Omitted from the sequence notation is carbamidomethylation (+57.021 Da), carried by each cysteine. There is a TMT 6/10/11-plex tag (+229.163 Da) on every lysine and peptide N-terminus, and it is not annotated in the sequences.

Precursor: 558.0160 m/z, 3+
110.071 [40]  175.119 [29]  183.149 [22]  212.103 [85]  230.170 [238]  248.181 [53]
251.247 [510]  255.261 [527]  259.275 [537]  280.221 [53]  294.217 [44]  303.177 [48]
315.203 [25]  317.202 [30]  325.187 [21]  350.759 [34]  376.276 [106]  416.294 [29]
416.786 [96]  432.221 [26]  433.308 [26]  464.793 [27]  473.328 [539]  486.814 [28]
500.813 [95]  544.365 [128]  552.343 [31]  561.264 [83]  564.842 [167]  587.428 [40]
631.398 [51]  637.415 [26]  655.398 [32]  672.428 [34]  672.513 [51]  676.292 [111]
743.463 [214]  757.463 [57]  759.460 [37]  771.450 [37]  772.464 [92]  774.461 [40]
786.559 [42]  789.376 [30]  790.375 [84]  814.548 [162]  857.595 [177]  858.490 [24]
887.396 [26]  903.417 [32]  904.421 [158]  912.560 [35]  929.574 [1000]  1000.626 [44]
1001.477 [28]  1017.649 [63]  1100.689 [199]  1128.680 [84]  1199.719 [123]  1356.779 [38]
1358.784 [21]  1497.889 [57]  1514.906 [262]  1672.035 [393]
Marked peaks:
929.574  b4+
473.328  y2+
1672.035  p+
230.170  whole tag
743.463  y5+
1100.689  a6+
564.842  b6++
814.548  b3+
544.365  y3+
1199.719  b7+
376.276  y1+
500.813  b5++
1128.680  b6+
672.513  a2+
1000.626  b5+
294.217  b1++
786.559  a3+
587.428  b1+
912.560  b4-NH3+
672.428  y4+
350.759  b2++
655.398  y4-NH3+
552.343  p-NH3+++
858.490  y6+
Putative peptide: KLNDAQAPK (prob. 0.99)
Mass error: -1.6 ppm
Cleavages seen: 8 of 8
Protein: Immunoglobulin G-binding protein A (spa, P38507)
Taxon: Staphylococcus aureus
Observed mass: 1671.026 Da
Order taken from the database: none

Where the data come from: This one is from Mus musculus. Experimental condition: material: small intestinal organoids. Proteins were proteolysed with trypsin. Instrument: Orbitrap Exploris 480.